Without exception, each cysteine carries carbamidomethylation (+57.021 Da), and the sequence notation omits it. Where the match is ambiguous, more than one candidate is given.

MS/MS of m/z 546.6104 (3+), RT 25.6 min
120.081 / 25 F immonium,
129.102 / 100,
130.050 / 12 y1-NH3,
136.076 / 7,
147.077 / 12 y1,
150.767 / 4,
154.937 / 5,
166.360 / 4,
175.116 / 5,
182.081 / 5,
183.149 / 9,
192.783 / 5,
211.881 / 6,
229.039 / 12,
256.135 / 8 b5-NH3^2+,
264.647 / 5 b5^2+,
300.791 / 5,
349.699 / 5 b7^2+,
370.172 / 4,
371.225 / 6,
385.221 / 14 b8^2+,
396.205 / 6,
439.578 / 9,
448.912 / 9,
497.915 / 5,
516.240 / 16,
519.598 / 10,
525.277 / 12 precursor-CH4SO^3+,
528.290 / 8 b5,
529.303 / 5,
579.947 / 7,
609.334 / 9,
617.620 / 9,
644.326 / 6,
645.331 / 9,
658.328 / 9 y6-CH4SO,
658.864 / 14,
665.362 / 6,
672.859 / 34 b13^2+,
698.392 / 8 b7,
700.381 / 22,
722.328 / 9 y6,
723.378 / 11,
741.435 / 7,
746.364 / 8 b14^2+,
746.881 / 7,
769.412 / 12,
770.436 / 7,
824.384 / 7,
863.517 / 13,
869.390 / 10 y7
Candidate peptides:
1) KARGDLGAFSRGQM(+15.99)Q | 90%
Molecular formula: C67H112N24O22S
Calculated mass: 1636.8104 Da
Intensity explained: 32%
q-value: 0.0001
Organism: Homo sapiens
Observed mass: 1636.809 Da

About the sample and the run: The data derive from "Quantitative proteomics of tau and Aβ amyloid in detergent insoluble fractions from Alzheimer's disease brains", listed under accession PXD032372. Source species: Homo sapiens. Recorded for this sample: material: frontal cortex; clinical group: Alzheimer's disease. Protein digestion was performed with Lys-N. The fragmentation method was HCD, and the measurements were made on Orbitrap Eclipse.